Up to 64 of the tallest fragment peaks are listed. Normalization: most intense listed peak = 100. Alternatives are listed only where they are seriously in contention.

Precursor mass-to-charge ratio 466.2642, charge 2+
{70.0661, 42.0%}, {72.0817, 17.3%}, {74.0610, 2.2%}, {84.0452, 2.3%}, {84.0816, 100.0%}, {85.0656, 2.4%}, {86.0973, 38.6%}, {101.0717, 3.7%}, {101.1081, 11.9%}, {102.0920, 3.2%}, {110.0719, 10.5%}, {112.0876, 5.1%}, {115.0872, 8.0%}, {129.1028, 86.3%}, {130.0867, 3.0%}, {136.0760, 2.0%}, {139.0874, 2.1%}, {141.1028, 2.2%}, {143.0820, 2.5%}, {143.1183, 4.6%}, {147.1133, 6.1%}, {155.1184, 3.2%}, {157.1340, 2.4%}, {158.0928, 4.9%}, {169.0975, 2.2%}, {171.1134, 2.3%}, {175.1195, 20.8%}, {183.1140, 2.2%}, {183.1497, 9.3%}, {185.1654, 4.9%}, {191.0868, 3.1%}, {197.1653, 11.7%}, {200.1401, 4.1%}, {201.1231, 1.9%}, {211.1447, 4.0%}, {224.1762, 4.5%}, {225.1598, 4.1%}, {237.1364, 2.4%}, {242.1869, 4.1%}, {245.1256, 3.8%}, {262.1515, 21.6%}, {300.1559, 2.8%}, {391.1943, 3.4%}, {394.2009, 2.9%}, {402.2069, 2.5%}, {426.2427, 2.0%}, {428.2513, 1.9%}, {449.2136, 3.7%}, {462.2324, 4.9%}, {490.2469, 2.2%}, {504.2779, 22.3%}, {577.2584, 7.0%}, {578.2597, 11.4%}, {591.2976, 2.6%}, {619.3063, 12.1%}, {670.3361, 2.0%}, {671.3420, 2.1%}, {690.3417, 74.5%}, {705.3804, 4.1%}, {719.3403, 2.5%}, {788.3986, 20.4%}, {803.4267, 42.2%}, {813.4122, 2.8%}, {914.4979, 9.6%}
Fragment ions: 175.1195 -> y1 +R | 262.1515 -> y2 +S | 391.1943 -> y3 +E | 504.2779 -> y4 +L | 619.3063 -> y5 +D | 690.3417 -> y6 +A | 803.4267 -> y7 +L | 242.1869 -> b2 +KL | 428.2513 -> b4 +AD | 158.0928 -> y1-17 | 245.1256 -> y2-17 | 224.1762 -> b2-18 | 225.1598 -> b2-17 | 101.1081 -> a1 | 300.1559 -> int LAD | 84.0452 -> imm. E-18 | 84.0816 -> imm. K-17 | 86.0973 -> imm. L/I | 112.0876 -> imm. R-17
Proposed peptides:
  KLADLESR (confident, 99%)
PTMs: none; Molecular formula: C39H70N12O14; Theoretical neutral mass: 930.5134 Da; Precursor mass error: +0.4 ppm; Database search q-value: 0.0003; Source protein: Large ribosomal subunit protein uL10 (rplJ, A0ABY3Z5P5); Organism: Streptomyces rimosus; Order not shown by the fragments: none

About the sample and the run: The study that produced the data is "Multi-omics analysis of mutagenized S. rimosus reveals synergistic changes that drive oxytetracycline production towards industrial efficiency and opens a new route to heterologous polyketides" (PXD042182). The sample originates from Streptomyces rimosus subsp. rimosus. Digestion protease: trypsin. What were the spectra measured on? Q Exactive HF. Fragment peaks have been charge-reduced to 1+ wherever their charge could be determined.